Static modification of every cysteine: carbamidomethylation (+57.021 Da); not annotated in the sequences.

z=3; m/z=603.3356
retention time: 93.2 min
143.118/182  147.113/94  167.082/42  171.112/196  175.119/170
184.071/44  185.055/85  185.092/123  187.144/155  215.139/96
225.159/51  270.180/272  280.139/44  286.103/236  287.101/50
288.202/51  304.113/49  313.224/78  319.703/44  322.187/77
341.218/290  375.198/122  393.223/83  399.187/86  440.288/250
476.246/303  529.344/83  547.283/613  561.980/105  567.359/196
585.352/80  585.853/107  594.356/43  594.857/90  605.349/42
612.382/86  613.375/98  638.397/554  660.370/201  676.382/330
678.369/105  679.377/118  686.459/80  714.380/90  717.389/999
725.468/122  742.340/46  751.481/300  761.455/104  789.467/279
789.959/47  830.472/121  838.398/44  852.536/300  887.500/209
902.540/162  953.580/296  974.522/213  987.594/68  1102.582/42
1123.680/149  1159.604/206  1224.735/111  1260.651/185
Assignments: 147.11 -> y1+ +K, 567.36 -> y5+, 638.40 -> y6+ +A, 319.70 -> y6++, 751.48 -> y7+ +I, 852.54 -> y8+ +T, 953.58 -> y9+ +T, 1123.68 -> y11+ +GL, 1224.74 -> y12+ +T, 761.46 -> y15++ +PSL, 789.96 -> y16++ +G, 287.10 -> b3+ +NN(deam)G, 742.34 -> b8+, 838.40 -> b9-NH3+, 280.14 -> internal-AAH, 322.19 -> internal-AHL, 393.22 -> internal-IAAH
Putative peptide: NN(deam)GPSLTGLTTIAAHLVK
Probability correct: 0.90
Competing matches: N(deam)NGPSLTGLTTIAAHLVK 0.10
Same sequence; the site is what is uncertain.
Calculated mass: 1806.9840 Da | Mass error: +0.6 ppm | Share of listed intensity explained: 25% | Precursor neutral mass: 1806.985 Da

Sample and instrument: Sample: Homo sapiens. The sample: strain: NB4; material: cells; medium: RPMI-1640; method: label-free nanoLC-MS/MS, Q Exactive, Top10 HCD. The experiment used HCD for fragmentation.